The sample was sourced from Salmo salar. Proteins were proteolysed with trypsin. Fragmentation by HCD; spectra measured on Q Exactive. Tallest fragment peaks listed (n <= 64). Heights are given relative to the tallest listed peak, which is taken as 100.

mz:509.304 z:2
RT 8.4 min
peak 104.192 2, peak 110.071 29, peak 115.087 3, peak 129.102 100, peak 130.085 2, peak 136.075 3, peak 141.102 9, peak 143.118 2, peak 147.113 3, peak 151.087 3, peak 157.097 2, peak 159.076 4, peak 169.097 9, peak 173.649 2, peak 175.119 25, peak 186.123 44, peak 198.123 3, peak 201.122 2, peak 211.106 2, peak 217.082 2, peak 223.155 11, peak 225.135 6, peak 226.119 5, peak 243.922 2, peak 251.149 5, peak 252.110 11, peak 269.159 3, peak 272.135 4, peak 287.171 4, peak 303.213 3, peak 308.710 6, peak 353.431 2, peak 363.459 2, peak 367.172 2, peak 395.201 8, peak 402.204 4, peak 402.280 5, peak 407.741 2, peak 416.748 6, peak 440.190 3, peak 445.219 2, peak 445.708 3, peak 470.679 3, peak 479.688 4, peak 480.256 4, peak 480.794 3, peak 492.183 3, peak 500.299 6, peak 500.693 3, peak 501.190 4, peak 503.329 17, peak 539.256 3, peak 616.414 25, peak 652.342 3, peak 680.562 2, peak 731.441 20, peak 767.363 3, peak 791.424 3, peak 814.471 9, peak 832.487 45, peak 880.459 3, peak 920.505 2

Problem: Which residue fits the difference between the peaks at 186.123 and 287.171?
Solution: Gap 101.048: threonine (T), residue mass 101.048.

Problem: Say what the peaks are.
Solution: 175.119 = y1 +R, 303.213 = y2 +K, 402.280 = y3 +V, 503.329 = y4 +T, 616.414 = y5 +I, 308.710 = y5²⁺, 731.441 = y6 +D, 832.487 = y7 +T, 416.748 = y7²⁺, 480.794 = y8²⁺ +K, 186.123 = b2 +GK, 287.171 = b3 +T, 814.471 = y7-H2O, 407.741 = y7-H2O²⁺, 169.097 = b2-NH3, 269.159 = b3-H2O, 500.299 = prec-H2O²⁺, 201.122 = internal TV, 217.082 = internal TD

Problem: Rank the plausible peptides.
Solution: GKTDITVKR
Reliability: 99%
Other contenders: none

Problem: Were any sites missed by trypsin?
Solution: 2 left uncut: after K2 and K8.

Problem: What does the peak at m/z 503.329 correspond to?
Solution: m/z 503.329 is labelled y4, which refers to the last 4 residues (TVKR), charge 1+.